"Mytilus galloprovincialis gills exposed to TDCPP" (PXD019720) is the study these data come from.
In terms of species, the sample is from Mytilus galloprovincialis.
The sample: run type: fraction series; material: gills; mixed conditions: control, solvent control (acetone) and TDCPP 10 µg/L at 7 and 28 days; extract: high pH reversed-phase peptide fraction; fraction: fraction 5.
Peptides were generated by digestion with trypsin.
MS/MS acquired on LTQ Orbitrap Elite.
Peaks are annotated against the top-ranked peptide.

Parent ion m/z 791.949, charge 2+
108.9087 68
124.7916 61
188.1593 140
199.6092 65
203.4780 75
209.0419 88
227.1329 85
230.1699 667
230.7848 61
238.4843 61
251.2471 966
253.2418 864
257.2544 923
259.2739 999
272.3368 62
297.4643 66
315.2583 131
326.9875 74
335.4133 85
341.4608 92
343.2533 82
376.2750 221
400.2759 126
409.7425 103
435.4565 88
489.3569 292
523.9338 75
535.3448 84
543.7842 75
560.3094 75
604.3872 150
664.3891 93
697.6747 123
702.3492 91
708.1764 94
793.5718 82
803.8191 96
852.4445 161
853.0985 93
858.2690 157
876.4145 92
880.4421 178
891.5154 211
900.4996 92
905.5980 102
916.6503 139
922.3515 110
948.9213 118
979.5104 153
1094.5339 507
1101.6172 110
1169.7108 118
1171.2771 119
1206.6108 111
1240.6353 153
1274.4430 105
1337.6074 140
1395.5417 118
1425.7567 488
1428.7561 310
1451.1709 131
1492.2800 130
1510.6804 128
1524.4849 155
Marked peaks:
* 376.2750 = y_1 +K(tmt)
* 489.3569 = y_2 +L
* 604.3872 = y_3 +D
* 891.5154 = y_6 +GMV
* 1240.6353 = y_9 +GYE
* 343.2533 = b_1 +(tmt)-L
* 400.2759 = b_2 +G
* 880.4421 = b_6
* 979.5104 = b_7 +V
* 1094.5339 = b_8 +D
* 315.2583 = a_1
* 535.3448 = a_3
* 852.4445 = a_6
* 230.1699 = tag ion
Best hit: (tmt)-LGYEGMVDLK(tmt)
Certainty: firm
Next best: none
PTMs: a TMT 6/10/11-plex tag on the N-terminus and a TMT 6/10/11-plex tag on K10 | Molecular formula: C66[13C]8H121N13[15N]2O20S | Bond coverage: 7 of 9 | Protein: RING-type E3 ubiquitin transferase (MGAL_10B063918, A0A8B6CCB1) | Position in protein: 660-669 | Taxon: Mytilus galloprovincialis | Measured neutral mass: 1581.883 Da | Residues whose order the peaks leave open: Y3-E4, G5-M6